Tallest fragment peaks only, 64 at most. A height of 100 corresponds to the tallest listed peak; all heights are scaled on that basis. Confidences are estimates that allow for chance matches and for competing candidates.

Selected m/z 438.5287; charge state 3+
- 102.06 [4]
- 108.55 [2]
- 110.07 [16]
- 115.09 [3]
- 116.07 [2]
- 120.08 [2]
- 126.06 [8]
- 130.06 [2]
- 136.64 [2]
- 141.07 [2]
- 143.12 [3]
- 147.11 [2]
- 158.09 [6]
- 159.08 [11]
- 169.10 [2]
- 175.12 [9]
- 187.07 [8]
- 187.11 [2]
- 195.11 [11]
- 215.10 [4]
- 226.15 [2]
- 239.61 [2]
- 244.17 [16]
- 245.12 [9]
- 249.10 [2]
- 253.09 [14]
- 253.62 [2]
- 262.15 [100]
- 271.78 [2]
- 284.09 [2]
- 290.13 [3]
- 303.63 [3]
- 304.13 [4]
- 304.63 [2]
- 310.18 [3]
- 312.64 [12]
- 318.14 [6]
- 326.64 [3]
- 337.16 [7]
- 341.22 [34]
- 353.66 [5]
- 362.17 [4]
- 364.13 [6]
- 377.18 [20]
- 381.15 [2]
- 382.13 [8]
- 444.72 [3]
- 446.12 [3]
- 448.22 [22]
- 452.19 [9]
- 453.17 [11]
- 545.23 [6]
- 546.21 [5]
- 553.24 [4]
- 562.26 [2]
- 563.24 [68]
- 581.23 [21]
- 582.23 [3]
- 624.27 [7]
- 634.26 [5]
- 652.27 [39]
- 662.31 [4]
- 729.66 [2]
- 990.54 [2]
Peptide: AS[+79.9663]RWK[+42.0106]DADSR
Match probability: 0.99
Modifications: phosphorylation on S2 and acetylation on K5
Precursor mass error: +6.2 ppm
Share of listed intensity explained: 45%
Neutral mass: 1312.564 Da
Stretches of unproven order: A1-K5
Peak identities: b2-H3PO4 141.07, K(ac) immonium 143.12, y1-NH3 158.09, int. DA-CO 159.08, y1 175.12, int. DA 187.07, y2-NH3 245.12, y2 262.15, y3 377.18, y4 448.22, y5-H2O 545.23, y5 563.24

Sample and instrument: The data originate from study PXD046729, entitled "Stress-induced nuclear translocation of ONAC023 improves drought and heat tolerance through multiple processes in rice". Sample from Oryza sativa. Conditions of this sample: strain: Zhonghua 11 (japonica); material: seedlings; extract: anti-FLAG immunoprecipitation, in-gel trypsin digest. Instrument = LTQ Orbitrap Velos.